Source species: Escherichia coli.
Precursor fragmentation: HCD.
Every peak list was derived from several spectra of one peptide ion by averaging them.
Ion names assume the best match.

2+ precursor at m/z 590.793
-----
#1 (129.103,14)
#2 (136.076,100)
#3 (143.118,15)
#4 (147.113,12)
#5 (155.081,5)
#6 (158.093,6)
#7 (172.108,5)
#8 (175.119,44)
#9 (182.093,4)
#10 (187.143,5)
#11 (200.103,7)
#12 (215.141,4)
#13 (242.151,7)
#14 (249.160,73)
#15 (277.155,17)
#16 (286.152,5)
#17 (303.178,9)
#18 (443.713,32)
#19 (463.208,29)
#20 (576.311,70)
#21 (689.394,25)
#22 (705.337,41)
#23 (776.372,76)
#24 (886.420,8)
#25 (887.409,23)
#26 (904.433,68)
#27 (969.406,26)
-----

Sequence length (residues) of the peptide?
A total of 9 residues.

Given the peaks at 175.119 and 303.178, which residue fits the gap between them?
For a gap of 128.059, the match is glutamine (Q), with residue mass 128.059.

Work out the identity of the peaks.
{"y1": 175.119, "y2": 303.178, "y3": 463.208, "y5": 705.337, "y6": 776.372, "y7": 904.433, "b2": 277.155, "y1-NH3": 158.093, "y2-NH3": 286.152, "y7-H2O": 886.420, "y7-NH3": 887.409, "y7-H2O^2": 443.713, "a2": 249.160, "internal QA-CO": 172.108, "internal QA": 200.103, "internal LQ": 242.151, "immonium Y": 136.076}

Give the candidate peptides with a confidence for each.
YLQALEC[Carbamidomethyl]QR
Posterior probability: 0.99